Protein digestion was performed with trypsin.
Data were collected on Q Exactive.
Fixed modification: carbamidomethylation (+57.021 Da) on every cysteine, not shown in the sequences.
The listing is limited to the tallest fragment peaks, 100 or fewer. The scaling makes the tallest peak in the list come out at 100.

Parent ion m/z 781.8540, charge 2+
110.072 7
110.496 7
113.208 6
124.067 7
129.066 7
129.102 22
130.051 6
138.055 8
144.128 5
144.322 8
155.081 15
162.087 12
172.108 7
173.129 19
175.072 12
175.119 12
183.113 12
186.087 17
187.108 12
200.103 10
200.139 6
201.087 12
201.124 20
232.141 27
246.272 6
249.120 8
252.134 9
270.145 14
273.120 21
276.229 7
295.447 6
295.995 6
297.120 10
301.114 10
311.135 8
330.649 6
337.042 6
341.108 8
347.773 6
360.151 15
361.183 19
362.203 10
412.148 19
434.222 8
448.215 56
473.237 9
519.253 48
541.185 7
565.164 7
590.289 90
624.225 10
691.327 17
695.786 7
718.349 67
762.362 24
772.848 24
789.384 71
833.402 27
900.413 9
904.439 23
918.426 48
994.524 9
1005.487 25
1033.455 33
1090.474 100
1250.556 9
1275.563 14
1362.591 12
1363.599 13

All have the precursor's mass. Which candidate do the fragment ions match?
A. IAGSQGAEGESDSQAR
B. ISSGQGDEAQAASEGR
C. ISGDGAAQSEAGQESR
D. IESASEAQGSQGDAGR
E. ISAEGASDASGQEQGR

Answer: B (ISSGQGDEAQAASEGR). Number of matched b and y ions: 2 for A, 15 for B, 4 for C, 2 for D and 4 for E.

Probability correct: 0.99
Marked peaks:
int(AQ-CO): 172.108
a_2: 173.129
int(SS): 175.072
y_1: 175.119
b_2-H2O: 183.113
int(GQ): 186.087
int(AQ): 200.103
int(EA): 201.087
b_2: 201.124
y_2: 232.141
b_3-H2O: 270.145
int(SGQ): 273.120
int(QGD): 301.114
int(SSGQ): 360.151
y_3: 361.183
y_4: 448.215
b_5: 473.237
y_5: 519.253
y_6: 590.289
y_7: 718.349
precursor-H2O(2+): 772.848
y_8: 789.384
y_9-H2O: 900.413
y_9: 918.426
y_10: 1033.455
y_11: 1090.474
y_13: 1275.563
y_14: 1362.591
y_14 isotope: 1363.599